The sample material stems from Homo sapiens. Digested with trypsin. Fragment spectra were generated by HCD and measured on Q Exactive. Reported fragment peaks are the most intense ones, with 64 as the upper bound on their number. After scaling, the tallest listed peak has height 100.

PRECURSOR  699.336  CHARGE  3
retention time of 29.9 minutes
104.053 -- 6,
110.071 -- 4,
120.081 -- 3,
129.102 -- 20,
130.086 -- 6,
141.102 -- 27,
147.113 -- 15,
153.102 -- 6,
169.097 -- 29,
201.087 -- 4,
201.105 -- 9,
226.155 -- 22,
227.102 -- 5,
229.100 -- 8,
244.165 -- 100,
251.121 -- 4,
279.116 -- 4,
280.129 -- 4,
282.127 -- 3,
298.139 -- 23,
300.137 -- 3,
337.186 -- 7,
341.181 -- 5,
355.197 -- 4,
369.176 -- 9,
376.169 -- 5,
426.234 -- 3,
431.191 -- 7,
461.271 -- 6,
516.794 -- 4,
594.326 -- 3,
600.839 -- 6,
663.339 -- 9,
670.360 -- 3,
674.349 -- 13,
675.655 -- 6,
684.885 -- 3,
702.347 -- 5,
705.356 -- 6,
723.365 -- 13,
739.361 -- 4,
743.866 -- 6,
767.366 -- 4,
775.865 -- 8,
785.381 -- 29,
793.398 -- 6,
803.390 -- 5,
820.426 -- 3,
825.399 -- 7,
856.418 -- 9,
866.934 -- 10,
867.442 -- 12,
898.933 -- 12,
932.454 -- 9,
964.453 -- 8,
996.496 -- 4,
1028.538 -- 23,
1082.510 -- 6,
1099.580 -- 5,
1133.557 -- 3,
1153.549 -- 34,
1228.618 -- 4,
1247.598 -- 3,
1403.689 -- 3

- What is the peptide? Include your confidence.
    APMFVM(+15.99)GVNHEKYDNSLK (very strong)

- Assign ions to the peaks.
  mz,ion
147.11,y1
461.27,y4
739.36,y6
996.50,y8
1133.56,y9
1247.60,y10
1403.69,y12
702.35,y12^2
775.87,y13^2
825.40,y14^2
898.93,y15^2
964.45,y16^2
675.66,y17^3
169.10,b2
300.14,b3
129.10,y1-18
130.09,y1-17
743.87,y13-64^2
793.40,y14-64^2
866.93,y15-64^2
932.45,y16-64^2
282.13,b3-18
141.10,a2
376.17,internal-PMF
104.05,immonium M
110.07,immonium H
120.08,immonium F
867.44,y15-64^2 isotope